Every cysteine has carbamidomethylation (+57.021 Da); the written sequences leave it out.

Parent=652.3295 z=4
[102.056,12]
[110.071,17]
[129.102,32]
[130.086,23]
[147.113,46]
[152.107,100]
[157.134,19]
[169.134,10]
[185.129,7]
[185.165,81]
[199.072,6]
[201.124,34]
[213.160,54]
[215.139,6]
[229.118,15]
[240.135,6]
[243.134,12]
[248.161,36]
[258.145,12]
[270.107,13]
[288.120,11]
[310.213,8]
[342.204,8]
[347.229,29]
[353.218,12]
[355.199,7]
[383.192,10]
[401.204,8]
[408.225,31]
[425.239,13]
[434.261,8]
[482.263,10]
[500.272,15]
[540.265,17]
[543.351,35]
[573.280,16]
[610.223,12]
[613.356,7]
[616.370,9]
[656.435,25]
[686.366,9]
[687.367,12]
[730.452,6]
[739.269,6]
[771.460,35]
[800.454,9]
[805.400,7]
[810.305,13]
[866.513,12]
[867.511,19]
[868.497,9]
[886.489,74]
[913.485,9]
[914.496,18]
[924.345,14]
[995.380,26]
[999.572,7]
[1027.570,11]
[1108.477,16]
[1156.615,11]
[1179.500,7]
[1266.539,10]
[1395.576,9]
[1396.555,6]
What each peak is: 147.113 is y1+, 248.161 is y2+, 347.229 is y3+, 543.351 is y4+, 656.435 is y5+, 771.460 is y6+, 886.489 is y7+, 999.572 is y8+, 213.160 is b2+, 342.204 is b3+, 500.272 is b5+, 613.356 is b6+, 129.102 is y1-H2O+, 130.086 is y1-NH3+, 482.263 is b5-H2O+, 185.165 is a2+, 157.134 is internal AI-CO, 185.129 is internal AI, 201.124 is internal VT, 215.139 is internal LE-CO, 229.118 is internal DI, 243.134 is internal LE, 270.107 is internal ESA-H2O, 288.120 is internal ESA, 310.213 is internal LK(+68.03), 401.204 is internal LESA, 425.239 is internal DLK(+68.03), 540.265 is internal DDLK(+68.03), 102.056 is immonium E, 110.071 is immonium H
Rank 1: VLESAIANAEHNDGADIDDLK(+68.03)VTK 0.99
Intensity explained: 60%; Bond coverage: 12 of 23; Protein match: Large ribosomal subunit protein uL22 (rplV, P61177); Position in protein: 50-73; Species: Escherichia coli; Neutral mass: 2605.289 Da

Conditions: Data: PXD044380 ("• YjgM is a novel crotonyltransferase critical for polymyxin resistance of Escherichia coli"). The sample under study is from Escherichia coli. Sample conditions: material: whole-cell protein; genotype: wild type; extract: crotonyl-lysine peptide enrichment. The digesting enzyme was trypsin. Fragment spectra were generated by HCD and measured on Q Exactive.